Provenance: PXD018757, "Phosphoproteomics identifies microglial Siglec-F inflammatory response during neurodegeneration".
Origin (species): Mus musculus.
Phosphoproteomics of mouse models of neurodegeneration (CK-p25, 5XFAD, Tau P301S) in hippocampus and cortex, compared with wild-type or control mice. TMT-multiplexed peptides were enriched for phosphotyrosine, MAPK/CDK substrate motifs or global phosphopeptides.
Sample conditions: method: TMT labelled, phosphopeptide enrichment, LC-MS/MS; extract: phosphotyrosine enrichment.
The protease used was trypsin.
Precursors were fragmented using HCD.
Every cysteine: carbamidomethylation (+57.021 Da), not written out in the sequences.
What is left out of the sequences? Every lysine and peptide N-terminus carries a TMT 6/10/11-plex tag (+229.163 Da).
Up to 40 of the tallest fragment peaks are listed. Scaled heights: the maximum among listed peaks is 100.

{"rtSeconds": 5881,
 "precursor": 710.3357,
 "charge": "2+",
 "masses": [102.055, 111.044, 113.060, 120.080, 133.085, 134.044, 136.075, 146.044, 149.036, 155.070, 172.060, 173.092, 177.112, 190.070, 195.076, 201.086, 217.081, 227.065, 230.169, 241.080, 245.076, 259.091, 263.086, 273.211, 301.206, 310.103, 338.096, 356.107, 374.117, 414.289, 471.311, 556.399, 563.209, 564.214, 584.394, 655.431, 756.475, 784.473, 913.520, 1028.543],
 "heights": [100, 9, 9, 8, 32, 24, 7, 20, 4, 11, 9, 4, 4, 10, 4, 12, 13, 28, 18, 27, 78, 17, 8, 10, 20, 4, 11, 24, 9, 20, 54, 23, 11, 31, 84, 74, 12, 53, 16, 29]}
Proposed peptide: ALGLAEEDEED
Confidence: 0.99
Mods: only the fixed ones
Calculated mass: 1418.6616 Da
Precursor mass error: -3.3 ppm
Matched intensity: 74%
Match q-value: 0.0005
Source protein: Metaxin-1 (Mtx1, P47802)
Location: 307-317
Measured neutral mass: 1418.657 Da
Identified fragments: 102.055 = immonium E; 134.044 = y1; 173.092 = internal AE-CO; 201.086 = internal AE; 230.169 = intact tag; 241.080 = internal EE-H2O; 245.076 = y2-H2O; 259.091 = internal EE; 263.086 = y2; 273.211 = a1; 301.206 = b1; 374.117 = y3-H2O; 414.289 = b2; 471.311 = b3; 556.399 = a4; 584.394 = b4; 655.431 = b5; 756.475 = a6; 784.473 = b6; 913.520 = b7; 1028.543 = b8